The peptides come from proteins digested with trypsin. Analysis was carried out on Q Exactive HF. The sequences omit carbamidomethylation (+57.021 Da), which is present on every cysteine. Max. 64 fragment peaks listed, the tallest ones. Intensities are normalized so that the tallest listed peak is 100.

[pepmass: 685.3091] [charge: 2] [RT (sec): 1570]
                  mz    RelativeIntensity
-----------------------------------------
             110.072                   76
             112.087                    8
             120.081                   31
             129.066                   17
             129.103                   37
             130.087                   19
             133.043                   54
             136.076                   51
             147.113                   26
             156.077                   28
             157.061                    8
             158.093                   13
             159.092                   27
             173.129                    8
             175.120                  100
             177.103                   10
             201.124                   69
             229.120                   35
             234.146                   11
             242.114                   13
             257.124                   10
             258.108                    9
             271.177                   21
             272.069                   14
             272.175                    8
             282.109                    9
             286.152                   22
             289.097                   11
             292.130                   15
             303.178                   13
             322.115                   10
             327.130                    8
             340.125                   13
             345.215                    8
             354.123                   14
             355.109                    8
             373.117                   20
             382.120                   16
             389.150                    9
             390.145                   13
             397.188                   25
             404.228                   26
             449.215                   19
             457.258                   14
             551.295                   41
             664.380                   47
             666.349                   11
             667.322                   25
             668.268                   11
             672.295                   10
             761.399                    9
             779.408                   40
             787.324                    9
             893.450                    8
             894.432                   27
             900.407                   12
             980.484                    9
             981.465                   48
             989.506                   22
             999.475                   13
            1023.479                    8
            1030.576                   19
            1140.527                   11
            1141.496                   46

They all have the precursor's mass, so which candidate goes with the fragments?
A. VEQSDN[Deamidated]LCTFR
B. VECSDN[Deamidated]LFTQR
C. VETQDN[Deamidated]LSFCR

Answer: B

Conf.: confident
Labelled peaks:
  112.087 imm(R-NH3)
  120.081 imm(F)
  133.043 imm(C(cam))
  158.093 y1-NH3
  175.120 y1
  201.124 a2
  229.120 b2
  286.152 y2-NH3
  303.178 y2
  389.150 b3
  404.228 y3
  551.295 y4
  664.380 y5
  761.399 y6-H2O
  779.408 y6
  894.432 y7
  981.465 y8
  1141.496 y9